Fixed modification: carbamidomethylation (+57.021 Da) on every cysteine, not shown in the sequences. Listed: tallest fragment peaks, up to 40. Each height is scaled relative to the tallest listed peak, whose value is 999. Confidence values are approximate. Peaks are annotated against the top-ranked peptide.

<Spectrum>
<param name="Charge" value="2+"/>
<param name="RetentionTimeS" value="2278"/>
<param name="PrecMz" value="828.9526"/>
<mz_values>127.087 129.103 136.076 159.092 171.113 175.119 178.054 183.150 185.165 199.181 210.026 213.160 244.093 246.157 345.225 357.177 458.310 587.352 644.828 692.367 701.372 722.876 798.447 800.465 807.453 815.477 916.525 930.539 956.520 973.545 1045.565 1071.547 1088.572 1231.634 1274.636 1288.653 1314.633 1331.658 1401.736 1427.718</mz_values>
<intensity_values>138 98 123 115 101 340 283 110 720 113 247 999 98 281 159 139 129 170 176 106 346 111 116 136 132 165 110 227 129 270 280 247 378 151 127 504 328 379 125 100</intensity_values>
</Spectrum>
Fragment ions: none made
Potential peptides: unassigned
Measured neutral mass: 1655.891 Da

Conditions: The sample was taken from Candidatus Nitrospira inopinata. Proteomics of the comammox bacterium Nitrospira inopinata grown on guanidine or ammonium as sole substrate. The design compares protein expression between the two substrate treatments, with replicate cultures. Protease for the digest: trypsin. Spectra from Q Exactive HF, fragmentation method HCD.